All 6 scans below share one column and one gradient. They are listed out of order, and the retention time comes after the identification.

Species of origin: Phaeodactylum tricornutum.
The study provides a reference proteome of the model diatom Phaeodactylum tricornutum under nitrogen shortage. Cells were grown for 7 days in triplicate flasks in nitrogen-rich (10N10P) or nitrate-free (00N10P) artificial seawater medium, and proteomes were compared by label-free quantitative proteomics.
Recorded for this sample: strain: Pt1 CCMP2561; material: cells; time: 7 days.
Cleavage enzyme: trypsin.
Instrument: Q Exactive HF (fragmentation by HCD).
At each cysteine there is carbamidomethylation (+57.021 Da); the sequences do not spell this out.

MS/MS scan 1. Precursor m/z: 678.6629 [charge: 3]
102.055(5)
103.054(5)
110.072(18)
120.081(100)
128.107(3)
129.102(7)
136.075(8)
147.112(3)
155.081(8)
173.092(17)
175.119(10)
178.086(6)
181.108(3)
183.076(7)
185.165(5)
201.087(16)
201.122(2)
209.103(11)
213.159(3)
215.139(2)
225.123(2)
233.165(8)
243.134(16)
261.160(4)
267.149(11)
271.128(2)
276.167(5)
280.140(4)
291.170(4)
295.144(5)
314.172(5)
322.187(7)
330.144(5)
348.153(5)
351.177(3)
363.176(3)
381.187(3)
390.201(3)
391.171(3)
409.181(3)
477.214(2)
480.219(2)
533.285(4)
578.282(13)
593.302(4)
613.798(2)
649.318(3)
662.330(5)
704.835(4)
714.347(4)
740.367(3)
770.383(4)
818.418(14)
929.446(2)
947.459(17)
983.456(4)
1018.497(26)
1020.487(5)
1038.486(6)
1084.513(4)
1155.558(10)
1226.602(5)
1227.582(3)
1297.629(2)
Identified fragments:
y1+ +R	175.12
y4+ +CVV	533.29
y4++	267.15
y5+ +E	662.33
y7+ +GV	818.42
y8+ +E	947.46
y9+ +A	1018.50
y10+ +H	1155.56
y10++	578.28
y11+ +A	1226.60
y11++	613.80
y12+ +A	1297.63
y12++	649.32
y14++ +IE	770.38
b2+ +EA	201.09
b3+ +F	348.15
y8-H2O+	929.45
y13-H2O++	704.84
b2-H2O+	183.08
b3-H2O+	330.14
b4-H2O+	477.21
a1+	102.06
a2+	173.09
int AH-CO	181.11
int AH	209.10
int IE-CO	215.14
int IE-H2O	225.12
int FI-CO	233.17
int IE	243.13
int FI	261.16
int AAH	280.14
int FF	295.14
int IEA	314.17
int AAHA	351.18
int FIE	390.20
int EAAH	409.18
imm H	110.07
imm F	120.08
Rank 1: EAFFIEAAHAEGVECVVR
ID confidence: almost certain
Elution time: 76.7 minutes

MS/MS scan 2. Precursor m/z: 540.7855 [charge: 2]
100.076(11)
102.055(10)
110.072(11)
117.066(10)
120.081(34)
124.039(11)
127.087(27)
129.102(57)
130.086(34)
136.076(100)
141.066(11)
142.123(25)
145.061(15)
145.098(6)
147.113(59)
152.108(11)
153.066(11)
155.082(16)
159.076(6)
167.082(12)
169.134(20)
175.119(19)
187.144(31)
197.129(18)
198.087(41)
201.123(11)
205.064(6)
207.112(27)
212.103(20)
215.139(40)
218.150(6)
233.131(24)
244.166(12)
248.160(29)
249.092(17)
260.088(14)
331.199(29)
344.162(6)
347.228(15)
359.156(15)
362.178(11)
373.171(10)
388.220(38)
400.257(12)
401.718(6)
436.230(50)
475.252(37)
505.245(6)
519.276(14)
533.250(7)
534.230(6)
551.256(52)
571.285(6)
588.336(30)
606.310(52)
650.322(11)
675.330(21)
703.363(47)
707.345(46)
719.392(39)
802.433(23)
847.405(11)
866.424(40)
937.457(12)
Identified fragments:
y1+ +K	147.11
y2+ +T	248.16
y3+ +V	347.23
y5+ +GD	519.28
y6+ +S	606.31
y7+ +I	719.39
y8+ +M[+15.9949]	866.42
b2+ +LT	215.14
b3+ +M[+15.9949]	362.18
y1-H2O+	129.10
y1-NH3+	130.09
y8-CH4SO+	802.43
b2-H2O+	197.13
b3-H2O+	344.16
a2+	187.14
int SGD	260.09
int SGDV	359.16
int ISGD	373.17
Rank 1: LTM[+15.9949]ISGDVTK
ID confidence: almost certain
Likely also present: GSAYDLSGPSK (2+, m/z 541.26): b2+ 145.06, y3+ 331.20, y4+ 388.22, y5+ 475.25, y6+ 588.34, y7+ 703.36, y9+ 937.46
Elution time: 18.9 minutes

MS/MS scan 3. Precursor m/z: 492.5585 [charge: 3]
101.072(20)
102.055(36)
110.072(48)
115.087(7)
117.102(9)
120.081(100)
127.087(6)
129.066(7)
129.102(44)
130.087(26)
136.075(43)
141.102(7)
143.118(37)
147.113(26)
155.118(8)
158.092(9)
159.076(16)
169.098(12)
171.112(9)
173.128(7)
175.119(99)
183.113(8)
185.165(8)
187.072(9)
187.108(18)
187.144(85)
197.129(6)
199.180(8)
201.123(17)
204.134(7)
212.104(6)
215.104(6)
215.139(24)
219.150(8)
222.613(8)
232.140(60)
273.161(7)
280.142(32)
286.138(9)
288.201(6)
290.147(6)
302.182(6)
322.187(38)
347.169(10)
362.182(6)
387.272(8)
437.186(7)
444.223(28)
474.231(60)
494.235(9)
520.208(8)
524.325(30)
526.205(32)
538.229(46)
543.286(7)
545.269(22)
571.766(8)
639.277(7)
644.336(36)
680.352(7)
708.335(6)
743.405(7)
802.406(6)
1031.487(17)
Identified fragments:
y1+ +R	175.12
y2+ +D	290.15
y3+ +M[+15.9949]	437.19
y4+ +T	538.23
y6+ +GI	708.34
b3+ +AAH	280.14
b5+ +MD	526.21
y1-NH3+	158.09
y4-CH4SO+	474.23
y6-CH4SO+	644.34
a2+	115.09
imm E	102.06
imm H	110.07
Rank 1: AAHMDLEGITM[+15.9949]DR
ID confidence: almost certain
Elution time: 38.5 minutes

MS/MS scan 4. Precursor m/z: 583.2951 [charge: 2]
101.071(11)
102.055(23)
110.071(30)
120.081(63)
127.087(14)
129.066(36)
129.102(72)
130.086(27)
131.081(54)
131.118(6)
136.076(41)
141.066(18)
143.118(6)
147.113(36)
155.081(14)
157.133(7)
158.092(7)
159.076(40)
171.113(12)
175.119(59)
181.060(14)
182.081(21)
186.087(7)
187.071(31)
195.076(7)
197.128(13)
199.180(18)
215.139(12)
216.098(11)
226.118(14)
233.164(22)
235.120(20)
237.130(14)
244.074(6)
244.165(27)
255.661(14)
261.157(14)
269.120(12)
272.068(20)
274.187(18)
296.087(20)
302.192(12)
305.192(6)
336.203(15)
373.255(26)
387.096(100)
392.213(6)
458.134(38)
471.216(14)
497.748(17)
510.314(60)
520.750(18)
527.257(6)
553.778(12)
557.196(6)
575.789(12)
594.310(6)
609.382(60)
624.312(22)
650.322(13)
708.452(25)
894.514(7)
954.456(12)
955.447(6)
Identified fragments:
y1+ +R	175.12
y2+ +V	274.19
y3+ +V	373.26
y4+ +H	510.31
y5+ +V	609.38
y5++	305.19
y6+ +V	708.45
y8+ +DA	894.51
b2+ +[-17.0265]-QC	272.07
b3+ +D	387.10
b4+ +A	458.13
b5+ +V	557.20
y1-NH3+	158.09
a2+	244.07
int VVH	336.20
imm Q	101.07
imm H	110.07
Rank 1: [-17.0265]-QCDAVVHVVR
ID confidence: almost certain
Elution time: 31.8 minutes

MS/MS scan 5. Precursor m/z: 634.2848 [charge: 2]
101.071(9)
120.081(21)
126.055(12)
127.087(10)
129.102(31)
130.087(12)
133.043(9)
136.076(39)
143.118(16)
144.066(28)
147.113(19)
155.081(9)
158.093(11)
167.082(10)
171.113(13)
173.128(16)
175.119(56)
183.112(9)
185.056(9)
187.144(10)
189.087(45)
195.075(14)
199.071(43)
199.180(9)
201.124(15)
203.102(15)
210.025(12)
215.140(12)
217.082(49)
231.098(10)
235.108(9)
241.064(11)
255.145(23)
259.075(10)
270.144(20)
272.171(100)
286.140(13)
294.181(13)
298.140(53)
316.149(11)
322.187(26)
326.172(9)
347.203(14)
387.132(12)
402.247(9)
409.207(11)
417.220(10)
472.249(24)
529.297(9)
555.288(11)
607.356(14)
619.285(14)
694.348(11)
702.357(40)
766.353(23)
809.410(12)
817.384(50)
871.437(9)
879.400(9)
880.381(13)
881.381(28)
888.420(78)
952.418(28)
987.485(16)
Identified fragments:
y1+ +R	175.12
y2+ +P	272.17
y4+ +AE	472.25
y5+ +M[+15.9949]	619.29
y6+ +F	766.35
y7+ +D	881.38
y8+ +A	952.42
b2+ +DT	217.08
b3+ +V	316.15
y1-NH3+	158.09
y2-NH3+	255.15
y5-CH4SO+	555.29
y6-CH4SO+	702.36
y7-CH4SO+	817.38
y8-CH4SO+	888.42
y9-CH4SO+	987.49
b2-H2O+	199.07
b3-H2O+	298.14
a2+	189.09
int VA-CO	143.12
int VA	171.11
int TV-CO	173.13
int TV-H2O	183.11
int TV	201.12
int VAD	286.14
imm F	120.08
Rank 1: DTVADFM[+15.9949]AEPR
ID confidence: almost certain
Elution time: 32.6 minutes

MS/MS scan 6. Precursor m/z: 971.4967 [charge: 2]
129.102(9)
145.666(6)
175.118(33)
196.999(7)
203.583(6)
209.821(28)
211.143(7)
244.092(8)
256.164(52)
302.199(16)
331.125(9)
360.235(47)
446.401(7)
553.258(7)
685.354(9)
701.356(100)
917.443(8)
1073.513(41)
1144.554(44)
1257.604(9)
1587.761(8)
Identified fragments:
y1+ +R	175.12
y3+ +GK	360.24
y6+ +PED	701.36
y8+ +TD	917.44
y10+ +GV	1073.51
y11+ +A	1144.55
y15+	1587.76
b3+ +AAL	256.16
b7+	685.35
int DQ	244.09
int SDQ	331.13
Rank 1: AALVSDQIAGVTDPEDGKR
ID confidence: almost certain
Elution time: 44.8 minutes